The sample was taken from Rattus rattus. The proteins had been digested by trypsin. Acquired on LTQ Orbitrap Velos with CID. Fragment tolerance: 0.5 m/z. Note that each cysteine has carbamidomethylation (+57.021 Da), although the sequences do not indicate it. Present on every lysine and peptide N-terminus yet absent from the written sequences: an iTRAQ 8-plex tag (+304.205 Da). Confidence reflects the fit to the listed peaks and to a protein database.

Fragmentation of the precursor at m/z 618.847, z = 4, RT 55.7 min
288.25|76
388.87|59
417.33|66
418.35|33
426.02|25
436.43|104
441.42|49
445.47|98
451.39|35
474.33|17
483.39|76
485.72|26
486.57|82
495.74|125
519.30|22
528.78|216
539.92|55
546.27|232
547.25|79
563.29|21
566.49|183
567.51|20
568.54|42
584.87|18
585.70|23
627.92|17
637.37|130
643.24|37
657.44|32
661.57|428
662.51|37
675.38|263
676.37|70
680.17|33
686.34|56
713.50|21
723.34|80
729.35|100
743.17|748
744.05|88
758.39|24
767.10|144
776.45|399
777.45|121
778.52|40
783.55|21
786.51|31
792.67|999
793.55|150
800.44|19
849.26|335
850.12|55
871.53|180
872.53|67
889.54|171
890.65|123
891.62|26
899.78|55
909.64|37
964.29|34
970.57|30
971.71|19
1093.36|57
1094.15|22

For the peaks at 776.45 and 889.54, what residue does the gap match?
The separation is 113.09, consistent with leucine or isoleucine (L/I) at residue mass 113.08.

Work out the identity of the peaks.
y2 = 288.25, y3 = 417.33, y4 = 546.27, y5 = 675.38, y6 = 776.45, y6++ = 388.87, y7 = 889.54, y7++ = 445.47, b3++ = 483.39, b4++ = 539.92, b5++ = 568.54, b7++ = 661.57, b8++ = 743.17, b9++ = 792.67, b10++ = 849.26, b11++ = 899.78, b12++ = 964.29, b14++ = 1093.36, y5-H2O = 657.44, y6-H2O = 758.39, y7-H2O = 871.53, y8-H2O = 970.57, y4 isotope = 547.25, y5 isotope = 676.37, y6 isotope = 777.45, y7 isotope = 890.65, y8-H2O isotope = 971.71

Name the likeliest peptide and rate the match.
{"LKDLGADYVLTEEELR": "99%"}

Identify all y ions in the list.
y2, y3, y4, y5, y6 and y7.

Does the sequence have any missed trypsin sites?
Cleavage did not occur after K2; the total is 1.

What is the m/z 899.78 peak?
m/z 899.78: b11++, the first 11 residues (LKDLGADYVLT), charge 2+.